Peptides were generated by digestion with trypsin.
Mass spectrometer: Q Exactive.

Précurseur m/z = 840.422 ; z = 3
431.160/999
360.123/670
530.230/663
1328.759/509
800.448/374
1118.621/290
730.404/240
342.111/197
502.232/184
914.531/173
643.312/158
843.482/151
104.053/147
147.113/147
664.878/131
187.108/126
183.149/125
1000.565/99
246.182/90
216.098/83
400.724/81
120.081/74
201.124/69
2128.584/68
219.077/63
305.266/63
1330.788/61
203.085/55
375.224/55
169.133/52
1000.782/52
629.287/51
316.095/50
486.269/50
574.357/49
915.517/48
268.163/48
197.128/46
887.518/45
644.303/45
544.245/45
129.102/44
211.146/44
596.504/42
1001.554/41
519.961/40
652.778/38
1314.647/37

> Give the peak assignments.
b4 431.160, b3 360.123, b5 530.230, y13 1328.759, y11 1118.621, y7 730.404, b3-H2O 342.111, a5 502.232, y9 914.531, b6 643.312, Imm-M 104.053, y1 147.113, y13^2+ 664.878, int PL-CO 183.149, y2 246.182, int SQ 216.098, Imm-F 120.081, int IS 201.124, y3 375.224, int PLGFA 486.269, int PLG 268.163, y1-H2O 129.102, int PL 211.146

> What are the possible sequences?
(pyro)-QTM(ox)AVISDMSQPLGFAIGNALEVK, probability 0.99

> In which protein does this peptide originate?
Pyrimidine-nucleoside phosphorylase (pdp, P39142), residues 231 to 254.

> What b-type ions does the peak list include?
b3, b4, b5 and b6.

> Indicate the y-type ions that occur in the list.
y1, y2, y3, y7, y9, y11 and y13.